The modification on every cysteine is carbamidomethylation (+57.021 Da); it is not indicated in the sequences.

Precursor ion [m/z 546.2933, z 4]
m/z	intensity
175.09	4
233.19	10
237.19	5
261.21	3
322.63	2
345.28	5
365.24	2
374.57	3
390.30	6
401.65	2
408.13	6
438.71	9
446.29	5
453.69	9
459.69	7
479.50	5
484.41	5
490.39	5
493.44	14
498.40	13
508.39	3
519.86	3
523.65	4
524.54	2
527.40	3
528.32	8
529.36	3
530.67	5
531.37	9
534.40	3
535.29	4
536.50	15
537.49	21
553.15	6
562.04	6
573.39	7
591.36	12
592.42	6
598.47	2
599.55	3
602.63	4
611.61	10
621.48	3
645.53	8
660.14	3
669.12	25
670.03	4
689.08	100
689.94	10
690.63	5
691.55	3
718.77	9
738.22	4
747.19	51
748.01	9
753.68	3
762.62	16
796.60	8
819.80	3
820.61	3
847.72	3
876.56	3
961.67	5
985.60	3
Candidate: RYVATVGVDVHPLTFHTNR
Confidence: 99%
Precursor mass error: -0.1 ppm
Cleavages seen: 7 of 18
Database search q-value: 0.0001
Protein: GTP-binding nuclear protein (Tb03.27F10.90, Q57WZ3)
Order not shown by the fragments: R1-V6, P12-N18
Peak assignments: 175.09 y1; 493.44 y8++; 498.40 y13+++; 530.67 b10++; 611.61 y10++; 669.12 y11++; 718.77 y12++; 747.19 b7 or y13++

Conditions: This sample is of Trypanosoma brucei brucei TREU927 origin. Sample details: strain: TREU927; material: affinity-purified mitoribosomal small subunit assembly intermediate. The protease used was trypsin. The data come from LTQ Orbitrap Elite. Fragment m/z values are accurate only to about 0.5.